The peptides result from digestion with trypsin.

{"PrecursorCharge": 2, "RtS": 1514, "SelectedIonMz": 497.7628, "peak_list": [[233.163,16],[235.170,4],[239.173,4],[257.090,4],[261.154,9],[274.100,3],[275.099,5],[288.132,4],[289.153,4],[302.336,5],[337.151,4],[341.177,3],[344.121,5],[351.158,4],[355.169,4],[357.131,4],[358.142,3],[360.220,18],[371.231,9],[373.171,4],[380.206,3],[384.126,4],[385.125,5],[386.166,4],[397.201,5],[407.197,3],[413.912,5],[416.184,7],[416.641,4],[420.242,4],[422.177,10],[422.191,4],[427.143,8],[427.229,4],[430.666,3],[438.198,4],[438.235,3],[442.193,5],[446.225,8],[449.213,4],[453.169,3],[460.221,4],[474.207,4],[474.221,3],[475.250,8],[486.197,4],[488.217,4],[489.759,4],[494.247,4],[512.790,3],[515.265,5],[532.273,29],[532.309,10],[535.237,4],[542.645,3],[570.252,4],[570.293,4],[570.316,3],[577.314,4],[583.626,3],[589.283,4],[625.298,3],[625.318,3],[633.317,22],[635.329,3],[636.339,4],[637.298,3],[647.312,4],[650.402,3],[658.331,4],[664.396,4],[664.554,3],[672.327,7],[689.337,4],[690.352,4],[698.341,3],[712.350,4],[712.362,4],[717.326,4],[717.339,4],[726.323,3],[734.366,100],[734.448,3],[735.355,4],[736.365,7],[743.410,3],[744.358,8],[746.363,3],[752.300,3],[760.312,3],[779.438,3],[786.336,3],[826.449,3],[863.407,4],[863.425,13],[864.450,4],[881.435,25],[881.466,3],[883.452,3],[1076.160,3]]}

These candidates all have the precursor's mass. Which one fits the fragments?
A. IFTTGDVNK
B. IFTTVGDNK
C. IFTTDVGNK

(A)
b and y ions with a match: 7 for A, 5 for B and 5 for C.

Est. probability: 99%
Annotated peaks: 233.163 (a2), 261.154 (y2), 274.100 (internal TGD), 360.220 (y3), 373.171 (internal TGDV), 386.166 (internal GDVN), 475.250 (y4), 532.273 (y5), 633.317 (y6), 717.339 (y7-NH3), 734.366 (b7), 863.425 (y8-H2O), 881.435 (y8)